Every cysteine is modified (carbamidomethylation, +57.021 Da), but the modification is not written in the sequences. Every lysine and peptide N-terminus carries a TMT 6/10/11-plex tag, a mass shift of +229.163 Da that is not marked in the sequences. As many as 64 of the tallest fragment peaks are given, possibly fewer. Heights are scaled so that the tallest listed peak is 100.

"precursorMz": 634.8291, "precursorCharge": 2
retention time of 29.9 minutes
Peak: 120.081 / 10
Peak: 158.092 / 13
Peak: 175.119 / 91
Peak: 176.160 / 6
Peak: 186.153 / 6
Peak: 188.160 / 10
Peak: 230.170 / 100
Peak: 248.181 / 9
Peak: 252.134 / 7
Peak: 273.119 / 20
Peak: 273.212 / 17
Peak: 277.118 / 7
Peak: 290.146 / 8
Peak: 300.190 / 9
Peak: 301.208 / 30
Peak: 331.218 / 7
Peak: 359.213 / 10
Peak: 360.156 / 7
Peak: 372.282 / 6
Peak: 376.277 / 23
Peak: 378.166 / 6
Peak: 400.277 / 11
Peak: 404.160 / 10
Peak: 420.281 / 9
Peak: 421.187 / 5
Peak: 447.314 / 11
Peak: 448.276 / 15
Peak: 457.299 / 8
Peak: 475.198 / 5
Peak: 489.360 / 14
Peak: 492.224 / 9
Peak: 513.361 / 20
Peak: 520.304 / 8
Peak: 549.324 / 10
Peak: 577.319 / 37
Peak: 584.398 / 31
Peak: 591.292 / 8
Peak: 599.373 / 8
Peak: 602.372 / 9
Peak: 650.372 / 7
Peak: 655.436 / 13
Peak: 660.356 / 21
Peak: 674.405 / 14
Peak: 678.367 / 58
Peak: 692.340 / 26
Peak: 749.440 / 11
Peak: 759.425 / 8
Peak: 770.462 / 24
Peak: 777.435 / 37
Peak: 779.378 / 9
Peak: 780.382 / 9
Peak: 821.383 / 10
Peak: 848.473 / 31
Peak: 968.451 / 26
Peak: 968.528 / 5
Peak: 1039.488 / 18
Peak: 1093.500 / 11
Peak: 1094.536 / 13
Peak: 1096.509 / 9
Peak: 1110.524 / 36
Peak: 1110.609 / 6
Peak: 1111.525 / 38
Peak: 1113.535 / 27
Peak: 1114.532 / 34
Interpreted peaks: 175.12 -> y1 | 290.15 -> y2 | 421.19 -> y3 | 492.22 -> y4 | 591.29 -> y5 | 692.34 -> y6 | 821.38 -> y7 | 968.45 -> y8 | 301.21 -> b1 | 448.28 -> b2 | 577.32 -> b3 | 678.37 -> b4 | 777.44 -> b5 | 848.47 -> b6 | 1094.54 -> b8 | 158.09 -> y1-17 | 273.12 -> y2-17 | 404.16 -> y3-17 | 475.20 -> y4-17 | 660.36 -> b4-18 | 759.43 -> b5-18 | 273.21 -> a1 | 420.28 -> a2 | 549.32 -> a3 | 650.37 -> a4 | 749.44 -> a5 | 277.12 -> int(FE) | 360.16 -> int(FET-18) | 378.17 -> int(FET) | 120.08 -> imm F | 230.17 -> cleaved tag
ID: AFETVAMDR
How sure: 99%
PTMs: only the fixed ones | Elemental formula: C52[13C]4H90N13[15N]O17S | Monoisotopic mass: 1267.6434 Da | Error: +0.2 ppm | Matched intensity: 59% | Backbone bonds with an ion: 8 of 8 | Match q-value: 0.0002 | From protein: Potassium/sodium hyperpolarization-activated cyclic nucleotide-gated channel 3 (Hcn3, Q9JKA8) | Species: Rattus norvegicus

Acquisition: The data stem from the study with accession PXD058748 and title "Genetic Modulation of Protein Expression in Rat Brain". Sampled organism(s): Rattus norvegicus. Conditions of this sample: material: whole brain. enzyme=trypsin. Data were collected with HCD fragmentation on Orbitrap Fusion.